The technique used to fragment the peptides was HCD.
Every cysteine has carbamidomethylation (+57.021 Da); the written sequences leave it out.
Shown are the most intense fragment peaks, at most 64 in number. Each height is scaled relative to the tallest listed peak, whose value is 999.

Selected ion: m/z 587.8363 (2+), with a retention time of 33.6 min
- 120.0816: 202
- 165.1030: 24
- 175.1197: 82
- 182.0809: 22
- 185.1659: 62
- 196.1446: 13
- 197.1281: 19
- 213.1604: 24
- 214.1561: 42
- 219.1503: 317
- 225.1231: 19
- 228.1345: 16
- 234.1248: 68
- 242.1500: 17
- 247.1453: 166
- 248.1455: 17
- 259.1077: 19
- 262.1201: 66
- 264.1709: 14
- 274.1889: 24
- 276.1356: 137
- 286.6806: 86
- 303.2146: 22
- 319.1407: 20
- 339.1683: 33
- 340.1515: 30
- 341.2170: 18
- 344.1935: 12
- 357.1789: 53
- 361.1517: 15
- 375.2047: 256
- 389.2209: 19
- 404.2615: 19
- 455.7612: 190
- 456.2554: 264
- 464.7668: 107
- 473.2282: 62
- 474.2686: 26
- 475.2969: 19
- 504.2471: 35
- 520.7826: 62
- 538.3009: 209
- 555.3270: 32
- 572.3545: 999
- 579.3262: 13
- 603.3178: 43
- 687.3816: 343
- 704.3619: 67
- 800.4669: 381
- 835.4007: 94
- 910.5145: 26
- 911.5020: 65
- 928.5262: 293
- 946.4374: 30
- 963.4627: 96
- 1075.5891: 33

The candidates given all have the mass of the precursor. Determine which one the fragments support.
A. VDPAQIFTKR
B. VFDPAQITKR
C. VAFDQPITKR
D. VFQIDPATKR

Choice D (VFQIDPATKR). The b and y ion matches total 5 for A, 8 for B, 5 for C and 16 for D.

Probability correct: 99%
Peaks accounted for: Imm-F = 120.0816 | y1 = 175.1197 | internal QI-CO = 214.1561 | a2 = 219.1503 | internal QI = 242.1500 | b2 = 247.1453 | internal FQ = 276.1356 | y5 2+ = 286.6806 | y2 = 303.2146 | y6 2+ = 344.1935 | internal QID = 357.1789 | b3 = 375.2047 | internal FQI = 389.2209 | y3 = 404.2615 | y8-H2O 2+ = 455.7612 | y8-NH3 2+ = 456.2554 | y8 2+ = 464.7668 | y4 = 475.2969 | internal FQID = 504.2471 | y9 2+ = 538.3009 | y5-NH3 = 555.3270 | y5 = 572.3545 | prec-NH3 2+ = 579.3262 | b5 = 603.3178 | y6 = 687.3816 | y7 = 800.4669 | y8-H2O = 910.5145 | y8-NH3 = 911.5020 | y8 = 928.5262 | y9 = 1075.5891